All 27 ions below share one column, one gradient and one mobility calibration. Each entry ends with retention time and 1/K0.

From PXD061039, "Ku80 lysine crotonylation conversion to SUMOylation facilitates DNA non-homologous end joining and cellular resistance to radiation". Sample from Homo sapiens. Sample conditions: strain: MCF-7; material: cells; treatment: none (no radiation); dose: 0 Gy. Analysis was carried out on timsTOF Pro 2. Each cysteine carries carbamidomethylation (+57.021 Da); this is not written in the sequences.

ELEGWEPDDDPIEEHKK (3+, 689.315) RT 28.8 min; 1/K0 = 0.873
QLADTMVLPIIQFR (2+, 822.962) RT 79.6 min; 1/K0 = 1.073
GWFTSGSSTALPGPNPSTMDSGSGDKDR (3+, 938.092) RT 46.3 min; 1/K0 = 0.987
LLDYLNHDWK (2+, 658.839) RT 39.4 min; 1/K0 = 1.000
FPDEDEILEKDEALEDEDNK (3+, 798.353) RT 46.7 min; 1/K0 = 0.932
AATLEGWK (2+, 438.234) RT 17.0 min; 1/K0 = 0.784
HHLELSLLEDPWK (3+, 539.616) RT 51.9 min; 1/K0 = 0.833
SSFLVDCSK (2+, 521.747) RT 17.9 min; 1/K0 = 0.852
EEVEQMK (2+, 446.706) RT 1.8 min; 1/K0 = 0.788
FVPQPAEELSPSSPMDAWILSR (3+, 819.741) RT 77.4 min; 1/K0 = 0.956
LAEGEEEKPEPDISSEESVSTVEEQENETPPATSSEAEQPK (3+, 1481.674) RT 35.8 min; 1/K0 = 1.156
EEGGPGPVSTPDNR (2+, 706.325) RT 8.5 min; 1/K0 = 0.940
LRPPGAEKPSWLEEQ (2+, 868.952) RT 29.9 min; 1/K0 = 1.096
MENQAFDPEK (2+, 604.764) RT 11.9 min; 1/K0 = 0.900
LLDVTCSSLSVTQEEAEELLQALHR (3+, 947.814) RT 82.5 min; 1/K0 = 1.137
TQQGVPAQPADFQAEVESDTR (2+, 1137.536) RT 39.8 min; 1/K0 = 1.213
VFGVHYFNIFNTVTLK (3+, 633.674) RT 74.7 min; 1/K0 = 0.874
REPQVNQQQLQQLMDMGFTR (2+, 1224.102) RT 60.4 min; 1/K0 = 1.267
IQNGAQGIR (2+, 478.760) RT 3.9 min; 1/K0 = 0.810
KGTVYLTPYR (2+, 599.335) RT 13.4 min; 1/K0 = 0.932
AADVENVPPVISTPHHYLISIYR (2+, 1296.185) RT 54.3 min; 1/K0 = 1.317
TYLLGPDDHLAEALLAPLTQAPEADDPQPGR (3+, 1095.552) RT 82.5 min; 1/K0 = 1.073
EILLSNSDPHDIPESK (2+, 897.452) RT 27.1 min; 1/K0 = 1.118
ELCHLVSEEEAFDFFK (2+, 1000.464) RT 67.8 min; 1/K0 = 1.195
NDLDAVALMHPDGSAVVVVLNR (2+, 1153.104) RT 67.3 min; 1/K0 = 1.339
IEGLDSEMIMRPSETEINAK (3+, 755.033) RT 46.5 min; 1/K0 = 0.955
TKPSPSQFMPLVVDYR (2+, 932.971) RT 51.3 min; 1/K0 = 1.148